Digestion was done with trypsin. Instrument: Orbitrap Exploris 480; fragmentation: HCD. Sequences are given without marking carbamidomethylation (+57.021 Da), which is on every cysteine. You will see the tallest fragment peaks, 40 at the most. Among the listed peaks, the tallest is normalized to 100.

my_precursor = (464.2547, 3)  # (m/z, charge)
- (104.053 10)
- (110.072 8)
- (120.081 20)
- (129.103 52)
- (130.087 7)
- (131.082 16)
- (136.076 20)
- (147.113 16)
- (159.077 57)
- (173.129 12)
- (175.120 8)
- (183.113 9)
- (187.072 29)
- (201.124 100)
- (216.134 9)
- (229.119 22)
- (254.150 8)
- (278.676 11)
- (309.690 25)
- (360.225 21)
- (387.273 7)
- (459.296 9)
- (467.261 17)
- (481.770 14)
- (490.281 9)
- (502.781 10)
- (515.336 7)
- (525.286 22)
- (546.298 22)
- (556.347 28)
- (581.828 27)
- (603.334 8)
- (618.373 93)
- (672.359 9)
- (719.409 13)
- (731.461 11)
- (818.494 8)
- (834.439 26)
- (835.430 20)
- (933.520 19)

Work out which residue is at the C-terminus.
Lysine, K.

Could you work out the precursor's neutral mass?
M = (m/z − 1.00728) × 3 = 1389.742 Da.

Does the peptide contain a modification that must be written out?
Yes, namely deamidation on N6.

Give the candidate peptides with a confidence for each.
DAISAN(+0.98)SIPAFRK [good, 90%]

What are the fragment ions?
120.081 = imm. F, 129.103 = y1-18, 130.087 = y1-17, 147.113 = y1, 159.077 = a2, 187.072 = b2, 309.690 = y5^2, 467.261 = y8^2, 502.781 = y9^2, 546.298 = y10^2, 618.373 = y5, 731.461 = y6, 818.494 = y7, 933.520 = y8

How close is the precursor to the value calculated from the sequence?
The calculated m/z equals 464.2490; accordingly, the error equals +12.2 ppm.

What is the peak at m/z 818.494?
m/z 818.494: y7, the last 7 residues (SIPAFRK), charge 1+.